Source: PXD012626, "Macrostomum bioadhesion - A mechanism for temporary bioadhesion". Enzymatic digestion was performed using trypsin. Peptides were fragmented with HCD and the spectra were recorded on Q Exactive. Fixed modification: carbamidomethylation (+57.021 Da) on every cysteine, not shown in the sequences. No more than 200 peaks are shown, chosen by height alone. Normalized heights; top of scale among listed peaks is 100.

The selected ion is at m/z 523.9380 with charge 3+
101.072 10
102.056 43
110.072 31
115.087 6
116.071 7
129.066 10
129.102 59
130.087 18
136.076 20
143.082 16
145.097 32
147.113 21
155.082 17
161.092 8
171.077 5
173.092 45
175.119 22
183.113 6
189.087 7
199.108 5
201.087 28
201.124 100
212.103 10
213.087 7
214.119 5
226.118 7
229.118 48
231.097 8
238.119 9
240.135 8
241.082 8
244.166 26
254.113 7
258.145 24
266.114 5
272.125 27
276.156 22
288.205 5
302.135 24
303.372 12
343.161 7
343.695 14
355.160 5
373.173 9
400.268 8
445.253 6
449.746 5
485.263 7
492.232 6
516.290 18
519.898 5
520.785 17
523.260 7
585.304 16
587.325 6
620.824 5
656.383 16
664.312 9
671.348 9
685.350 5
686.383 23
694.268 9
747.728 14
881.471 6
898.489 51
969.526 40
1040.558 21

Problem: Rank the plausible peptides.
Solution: VETAEAAGGQQQRPK, probability 99%

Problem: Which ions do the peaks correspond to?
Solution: y1 = 147.113, y2 = 244.166, y3 = 400.268, y5 = 656.383, y8 = 898.489, y8++ = 449.746, y9 = 969.526, y9++ = 485.263, y10 = 1040.558, y10++ = 520.785, y11++ = 585.304, y12++ = 620.824, y13++ = 671.348, b2 = 229.118, y1-H2O = 129.102, y1-NH3 = 130.087, a2 = 201.124, internal-AEA-H2O = 254.113, internal-AEA = 272.125, internal-ETA = 302.135, internal-AEAA = 343.161, internal-TAEA = 373.173, Q immonium = 101.072, E immonium = 102.056